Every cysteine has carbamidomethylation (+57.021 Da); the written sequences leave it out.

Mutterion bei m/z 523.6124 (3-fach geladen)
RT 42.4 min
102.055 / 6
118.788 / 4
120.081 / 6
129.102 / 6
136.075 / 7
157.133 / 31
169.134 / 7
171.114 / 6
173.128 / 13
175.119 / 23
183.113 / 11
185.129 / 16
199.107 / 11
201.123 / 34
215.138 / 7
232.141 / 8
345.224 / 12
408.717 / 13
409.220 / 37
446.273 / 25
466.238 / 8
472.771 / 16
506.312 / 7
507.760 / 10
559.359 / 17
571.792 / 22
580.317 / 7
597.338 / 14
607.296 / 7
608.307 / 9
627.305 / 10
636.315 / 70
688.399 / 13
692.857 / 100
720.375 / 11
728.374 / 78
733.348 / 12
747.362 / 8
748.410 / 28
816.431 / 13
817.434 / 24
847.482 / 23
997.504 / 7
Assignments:
175.12,y1 +R
597.34,y5
507.76,y8^2+ +TCR
571.79,y9^2+ +Q
636.32,y10^2+ +E
692.86,y11^2+ +I
728.37,y12^2+ +A
185.13,b2 +LA
580.32,y5-NH3
627.31,y10-H2O^2+
157.13,a2
102.06,Imm-E
Candidate peptides:
- LAIEQTCRPPLDR (prob. 0.99)
Modifications: only the fixed ones
Calculated monoisotopic mass: 1567.8141 Da
Error: +0.8 ppm
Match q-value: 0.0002
Taxon: Toxoplasma gondii

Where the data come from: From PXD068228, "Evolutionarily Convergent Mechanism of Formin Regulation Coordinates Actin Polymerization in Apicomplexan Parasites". The sample is from Toxoplasma gondii ME49. The study asks how formin 1 (FRM1) in Toxoplasma gondii is positioned at the parasite apex and regulated during the switch from intracellular replication to motility. Proteins bound to beads, likely co-purifying with FRM1, were identified by mass spectrometry; this revealed a complex with a protein methyltransferase. Digestion protease: trypsin. These spectra were measured on Orbitrap Eclipse.